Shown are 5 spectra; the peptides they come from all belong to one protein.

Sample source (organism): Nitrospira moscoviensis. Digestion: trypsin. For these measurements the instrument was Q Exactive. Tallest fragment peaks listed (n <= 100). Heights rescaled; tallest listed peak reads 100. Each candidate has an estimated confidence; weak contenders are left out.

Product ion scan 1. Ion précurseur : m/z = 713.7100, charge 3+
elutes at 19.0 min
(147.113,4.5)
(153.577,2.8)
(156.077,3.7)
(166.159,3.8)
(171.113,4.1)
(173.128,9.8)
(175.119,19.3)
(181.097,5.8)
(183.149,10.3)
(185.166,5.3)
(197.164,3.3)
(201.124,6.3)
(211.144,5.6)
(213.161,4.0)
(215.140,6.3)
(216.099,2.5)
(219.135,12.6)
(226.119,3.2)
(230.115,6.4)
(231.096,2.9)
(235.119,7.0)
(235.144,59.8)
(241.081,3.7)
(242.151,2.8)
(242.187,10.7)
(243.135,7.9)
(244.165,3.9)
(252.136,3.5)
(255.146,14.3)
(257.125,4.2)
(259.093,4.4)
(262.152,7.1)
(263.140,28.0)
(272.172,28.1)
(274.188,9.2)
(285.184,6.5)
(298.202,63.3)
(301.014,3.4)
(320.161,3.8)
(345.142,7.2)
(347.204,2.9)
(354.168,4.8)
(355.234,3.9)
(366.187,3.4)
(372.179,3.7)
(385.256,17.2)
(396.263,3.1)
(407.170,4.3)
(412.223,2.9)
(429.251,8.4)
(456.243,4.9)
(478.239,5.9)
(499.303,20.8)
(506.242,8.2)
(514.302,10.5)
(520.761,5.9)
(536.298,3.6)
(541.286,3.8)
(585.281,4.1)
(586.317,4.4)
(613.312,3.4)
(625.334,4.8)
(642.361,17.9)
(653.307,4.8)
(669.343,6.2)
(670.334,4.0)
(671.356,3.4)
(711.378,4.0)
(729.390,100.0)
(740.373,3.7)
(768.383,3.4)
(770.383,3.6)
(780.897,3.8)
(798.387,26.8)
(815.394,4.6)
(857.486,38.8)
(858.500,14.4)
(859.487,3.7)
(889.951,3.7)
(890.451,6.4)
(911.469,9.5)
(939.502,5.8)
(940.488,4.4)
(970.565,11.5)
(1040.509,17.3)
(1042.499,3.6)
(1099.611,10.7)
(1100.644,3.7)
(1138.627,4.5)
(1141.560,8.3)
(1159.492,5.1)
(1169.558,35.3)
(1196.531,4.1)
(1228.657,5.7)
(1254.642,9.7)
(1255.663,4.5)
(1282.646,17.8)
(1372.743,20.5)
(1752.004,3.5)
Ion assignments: 175.119 y1, 272.172 y2, 385.256 y3, 514.302 y4, 642.361 y5, 729.390 y6, 857.486 y7, 429.251 y7^2+, 970.565 y8, 1099.611 y9, 1228.657 y10, 257.125 b3, 541.286 b5, 669.343 b6, 798.387 b7, 911.469 b8, 456.243 b8^2+, 1040.509 b9, 520.761 b9^2+, 1169.558 b10, 585.281 b10^2+, 1282.646 b11, 255.146 y2-NH3, 625.334 y5-NH3, 711.378 y6-H2O, 1141.560 a10, 1254.642 a11, 183.149 int IP-CO, 211.144 int IP, 215.140 int EL-CO, 216.099 int SQ, 231.096 int EE-CO, 241.081 int EE-H2O, 242.187 int LK, 243.135 int EL, 259.093 int EE, 345.142 int SQE, 354.168 int ELE-H2O, 372.179 int ELE
First choice: GAQQRQELEELKSQEIPR 99%

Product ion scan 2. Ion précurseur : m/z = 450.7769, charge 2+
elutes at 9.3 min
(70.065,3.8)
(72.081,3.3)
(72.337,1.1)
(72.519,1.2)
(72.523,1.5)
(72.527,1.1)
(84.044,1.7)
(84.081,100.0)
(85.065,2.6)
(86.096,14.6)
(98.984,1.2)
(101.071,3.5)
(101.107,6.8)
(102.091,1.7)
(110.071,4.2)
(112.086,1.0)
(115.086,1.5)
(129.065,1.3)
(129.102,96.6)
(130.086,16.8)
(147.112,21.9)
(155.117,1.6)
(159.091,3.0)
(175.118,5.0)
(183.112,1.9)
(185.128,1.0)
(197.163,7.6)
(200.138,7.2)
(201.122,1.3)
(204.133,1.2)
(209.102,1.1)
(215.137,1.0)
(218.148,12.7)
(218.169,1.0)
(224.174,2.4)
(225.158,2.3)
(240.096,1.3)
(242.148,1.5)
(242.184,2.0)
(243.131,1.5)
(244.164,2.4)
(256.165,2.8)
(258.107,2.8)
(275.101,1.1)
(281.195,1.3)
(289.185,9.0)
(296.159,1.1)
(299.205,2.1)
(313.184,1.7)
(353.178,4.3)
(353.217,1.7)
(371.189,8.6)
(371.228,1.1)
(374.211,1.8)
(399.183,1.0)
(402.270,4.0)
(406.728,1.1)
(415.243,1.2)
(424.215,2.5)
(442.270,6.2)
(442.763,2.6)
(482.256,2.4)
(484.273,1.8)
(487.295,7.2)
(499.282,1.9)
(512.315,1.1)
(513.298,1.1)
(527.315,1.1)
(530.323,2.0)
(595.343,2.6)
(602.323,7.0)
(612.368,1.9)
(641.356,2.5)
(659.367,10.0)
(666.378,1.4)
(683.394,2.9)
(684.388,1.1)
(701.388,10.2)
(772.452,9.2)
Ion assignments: 147.112 y1, 218.148 y2, 289.185 y3, 402.270 y4, 530.323 y5, 659.367 y6, 772.452 y7, 242.184 b2, 371.228 b3, 499.282 b4, 612.368 b5, 129.102 y1-H2O, 130.086 y1-NH3, 200.138 y2-H2O, 201.122 y2-NH3, 513.298 y5-NH3, 641.356 y6-H2O, 224.174 b2-H2O, 225.158 b2-NH3, 353.217 b3-H2O, 482.256 b4-NH3, 595.343 b5-NH3, 666.378 b6-NH3, 101.107 a1, 256.165 int LAA, 313.184 int QLA, 353.178 int LEQ-H2O, 371.189 int LEQ, 484.273 int LEQL, 84.044 Imm-E-H2O, 84.081 Imm-K-NH3, 86.096 Imm-L/I, 101.071 Imm-Q
First choice: KLEQLAAK 99%

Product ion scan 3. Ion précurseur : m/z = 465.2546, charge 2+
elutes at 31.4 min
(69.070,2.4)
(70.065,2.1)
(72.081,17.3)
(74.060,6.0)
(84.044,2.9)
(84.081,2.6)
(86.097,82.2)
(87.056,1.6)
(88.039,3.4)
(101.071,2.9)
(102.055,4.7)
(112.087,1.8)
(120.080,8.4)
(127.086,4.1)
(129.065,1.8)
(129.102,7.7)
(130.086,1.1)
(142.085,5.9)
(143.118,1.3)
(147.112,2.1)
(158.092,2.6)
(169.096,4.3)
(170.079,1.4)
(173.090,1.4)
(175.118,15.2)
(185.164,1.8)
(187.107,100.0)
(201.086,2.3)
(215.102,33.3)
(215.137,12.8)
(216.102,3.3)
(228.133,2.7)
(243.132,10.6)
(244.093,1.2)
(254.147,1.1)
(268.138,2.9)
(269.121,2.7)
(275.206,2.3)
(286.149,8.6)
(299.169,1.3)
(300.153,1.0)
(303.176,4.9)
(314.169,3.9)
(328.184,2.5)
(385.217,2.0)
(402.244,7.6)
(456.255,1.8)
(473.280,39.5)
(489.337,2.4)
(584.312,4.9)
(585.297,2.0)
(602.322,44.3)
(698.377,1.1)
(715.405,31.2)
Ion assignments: 175.118 y1, 303.176 y2, 402.244 y3, 473.280 y4, 602.322 y5, 715.405 y6, 215.102 b2, 328.184 b3, 158.092 y1-NH3, 286.149 y2-NH3, 385.217 y3-NH3, 584.312 y5-H2O, 585.297 y5-NH3, 698.377 y6-NH3, 88.039 a1, 187.107 a2, 173.090 int EA-CO, 201.086 int EA, 215.137 int IE-CO, 228.133 int VQ, 243.132 int IE, 299.169 int AVQ, 300.153 int EAV, 314.169 int IEA, 72.081 Imm-V, 84.044 Imm-E-H2O, 86.097 Imm-L/I, 101.071 Imm-Q, 102.055 Imm-E, 112.087 Imm-R-NH3
First choice: DVIEAVQR 99%

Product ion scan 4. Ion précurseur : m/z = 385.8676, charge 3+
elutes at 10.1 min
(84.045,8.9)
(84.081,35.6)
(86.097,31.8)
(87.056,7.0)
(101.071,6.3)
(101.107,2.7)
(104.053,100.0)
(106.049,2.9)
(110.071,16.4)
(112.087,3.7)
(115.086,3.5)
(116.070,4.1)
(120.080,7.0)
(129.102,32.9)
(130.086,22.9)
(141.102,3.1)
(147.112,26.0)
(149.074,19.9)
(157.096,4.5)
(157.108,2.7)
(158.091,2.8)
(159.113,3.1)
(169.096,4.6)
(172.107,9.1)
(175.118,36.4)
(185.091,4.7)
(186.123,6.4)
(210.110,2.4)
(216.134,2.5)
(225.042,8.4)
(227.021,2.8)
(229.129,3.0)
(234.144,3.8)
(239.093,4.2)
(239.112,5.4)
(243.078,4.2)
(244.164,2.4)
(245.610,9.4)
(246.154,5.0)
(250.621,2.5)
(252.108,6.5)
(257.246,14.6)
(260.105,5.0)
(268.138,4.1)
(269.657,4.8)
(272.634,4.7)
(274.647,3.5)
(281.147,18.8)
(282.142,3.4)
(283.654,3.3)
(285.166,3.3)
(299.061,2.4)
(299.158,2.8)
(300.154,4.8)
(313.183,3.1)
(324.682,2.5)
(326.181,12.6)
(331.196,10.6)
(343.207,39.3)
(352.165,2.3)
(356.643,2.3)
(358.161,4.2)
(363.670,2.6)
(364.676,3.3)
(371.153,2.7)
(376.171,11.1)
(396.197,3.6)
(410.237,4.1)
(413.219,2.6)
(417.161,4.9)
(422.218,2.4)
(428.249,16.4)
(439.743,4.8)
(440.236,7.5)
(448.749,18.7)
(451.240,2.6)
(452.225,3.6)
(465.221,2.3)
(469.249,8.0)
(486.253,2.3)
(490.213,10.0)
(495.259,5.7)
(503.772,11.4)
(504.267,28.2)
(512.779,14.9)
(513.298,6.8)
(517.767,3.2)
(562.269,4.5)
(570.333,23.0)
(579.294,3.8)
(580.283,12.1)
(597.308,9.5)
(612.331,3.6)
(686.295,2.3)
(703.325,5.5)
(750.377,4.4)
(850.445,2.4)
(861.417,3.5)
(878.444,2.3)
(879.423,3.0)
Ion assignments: 147.112 y1, 234.144 y2, 331.196 y3, 428.249 y4, 612.331 y6, 448.749 y8^2+, 512.779 y9^2+, 260.105 b2, 272.634 b4^2+, 364.676 b6^2+, 129.102 y1-H2O, 130.086 y1-NH3, 216.134 y2-H2O, 313.183 y3-H2O, 157.096 y3-H2O^2+, 410.237 y4-H2O, 439.743 y8-H2O^2+, 440.236 y8-NH3^2+, 503.772 y9-H2O^2+, 504.267 y9-NH3^2+, 243.078 b2-NH3, 282.142 int PSP, 469.249 int QRPS, 84.045 Imm-Q-NH3, 84.081 Imm-K-NH3, 101.071 Imm-Q, 101.107 Imm-K, 104.053 Imm-M, 112.087 Imm-R-NH3
First choice: MQQRPSPPSK 99%

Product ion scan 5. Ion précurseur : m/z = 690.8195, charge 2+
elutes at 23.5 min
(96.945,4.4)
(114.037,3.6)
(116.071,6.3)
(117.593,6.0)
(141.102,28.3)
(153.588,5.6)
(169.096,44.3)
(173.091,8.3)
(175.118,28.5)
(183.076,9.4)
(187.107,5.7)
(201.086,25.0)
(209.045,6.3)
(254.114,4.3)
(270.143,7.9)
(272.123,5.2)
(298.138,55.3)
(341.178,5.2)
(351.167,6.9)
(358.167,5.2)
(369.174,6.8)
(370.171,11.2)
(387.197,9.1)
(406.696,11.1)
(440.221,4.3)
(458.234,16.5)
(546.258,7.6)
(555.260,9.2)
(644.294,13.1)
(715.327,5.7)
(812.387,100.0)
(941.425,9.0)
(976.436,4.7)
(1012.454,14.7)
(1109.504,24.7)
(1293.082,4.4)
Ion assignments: 175.118 y1, 387.197 y3, 458.234 y4, 644.294 y6, 715.327 y7, 358.167 y7^2+, 812.387 y8, 406.696 y8^2+, 941.425 y9, 1012.454 y10, 1109.504 y11, 555.260 y11^2+, 201.086 b2, 272.123 b3, 369.174 b4, 370.171 y3-NH3, 440.221 y4-H2O, 546.258 y11-H2O^2+, 183.076 b2-H2O, 254.114 b3-H2O, 351.167 b4-H2O, 976.436 b11-H2O, 173.091 a2, 341.178 a4, 141.102 int AP-CO, 169.096 int AP, 298.138 int PAE
First choice: EAAPAEPAGEAPDR 99%

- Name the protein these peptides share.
  Putative Tol-Pal system protein YbgF (Modular protein) (NITMOv2_3694, A0A0K2GGL8).

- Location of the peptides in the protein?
  GAQQRQELEELKSQEIPR (64-81), KLEQLAAK (116-123), DVIEAVQR (167-174), MQQRPSPPSK (336-345), EAAPAEPAGEAPDR (393-406).

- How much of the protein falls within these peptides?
  They account for 58 of the protein's 529 residues (11%).